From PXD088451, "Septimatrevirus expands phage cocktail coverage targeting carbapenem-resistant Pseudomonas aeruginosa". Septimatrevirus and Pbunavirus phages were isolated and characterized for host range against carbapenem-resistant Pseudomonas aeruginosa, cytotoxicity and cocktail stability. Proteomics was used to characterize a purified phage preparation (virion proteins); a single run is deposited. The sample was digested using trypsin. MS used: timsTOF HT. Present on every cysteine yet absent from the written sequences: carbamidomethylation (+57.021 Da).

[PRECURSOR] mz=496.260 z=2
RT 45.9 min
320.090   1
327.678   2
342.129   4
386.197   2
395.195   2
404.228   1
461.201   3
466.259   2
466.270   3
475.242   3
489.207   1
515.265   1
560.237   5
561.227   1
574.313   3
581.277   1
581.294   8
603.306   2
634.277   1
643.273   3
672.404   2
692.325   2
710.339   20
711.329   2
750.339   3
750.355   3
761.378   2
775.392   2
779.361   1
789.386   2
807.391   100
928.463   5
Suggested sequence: AIPEDFATK
How sure: very strong
Not ruled out: none
Modifications: none; Matched intensity: 75%; Order not fixed by the main ion series: A1-I2, F6-K9
Explained peaks: 466.270 (y4+), 581.294 (y5+), 710.339 (y6+), 807.391 (y7+), 692.325 (y6-H2O+), 789.386 (y7-H2O+), 395.195 (y7-H2O++), 342.129 (internal PED), 560.237 (internal PEDFA)